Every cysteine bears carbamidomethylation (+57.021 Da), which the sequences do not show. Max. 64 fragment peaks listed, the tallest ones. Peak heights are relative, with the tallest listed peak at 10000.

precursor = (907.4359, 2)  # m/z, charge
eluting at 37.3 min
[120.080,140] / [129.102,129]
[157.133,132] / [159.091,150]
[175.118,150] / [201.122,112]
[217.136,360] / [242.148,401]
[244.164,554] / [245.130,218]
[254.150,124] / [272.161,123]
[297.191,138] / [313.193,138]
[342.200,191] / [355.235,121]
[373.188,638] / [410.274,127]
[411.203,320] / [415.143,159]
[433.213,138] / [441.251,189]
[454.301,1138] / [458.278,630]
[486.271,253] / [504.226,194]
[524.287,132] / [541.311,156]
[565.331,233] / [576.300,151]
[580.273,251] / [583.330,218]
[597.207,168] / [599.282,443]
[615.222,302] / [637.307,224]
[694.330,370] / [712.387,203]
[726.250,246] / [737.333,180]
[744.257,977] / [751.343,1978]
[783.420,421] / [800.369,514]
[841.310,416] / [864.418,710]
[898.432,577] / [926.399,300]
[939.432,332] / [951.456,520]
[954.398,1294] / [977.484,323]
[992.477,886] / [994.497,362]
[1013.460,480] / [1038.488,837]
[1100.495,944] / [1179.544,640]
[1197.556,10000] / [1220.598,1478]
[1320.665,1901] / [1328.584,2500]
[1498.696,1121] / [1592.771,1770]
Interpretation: MLAGLMPSDDAEEPLPK
Confidence in the match: confident, 99%
Mass error: -3.6 ppm | Intensity explained: 53% | Precursor neutral mass: 1812.857 Da
Peak labels: 129.102 y1-H2O; 217.136 a2; 242.148 LAG internal; 244.164 y2; 245.130 b2; 355.235 LAGL internal; 373.188 b4; 415.143 PSDD internal; 454.301 y4; 458.278 a5; 486.271 b5; 565.331 y5-H2O; 599.282 y11²⁺; 615.222 PSDDAE internal; 712.387 y6; 783.420 y7; 898.432 parent-H2O²⁺; 1100.495 y10; 1179.544 y11-H2O; 1197.556 y11; 1328.584 y12; 1498.696 y14

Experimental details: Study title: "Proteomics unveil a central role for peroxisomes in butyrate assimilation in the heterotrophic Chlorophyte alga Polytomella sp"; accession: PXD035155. Taxonomy: Polytomella sp. SAG 198.80. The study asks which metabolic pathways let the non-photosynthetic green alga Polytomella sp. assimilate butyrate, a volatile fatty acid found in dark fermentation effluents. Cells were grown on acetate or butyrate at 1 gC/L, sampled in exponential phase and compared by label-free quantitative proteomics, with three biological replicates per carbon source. Proteolytic enzyme: trypsin. For these measurements the instrument was Q Exactive HF.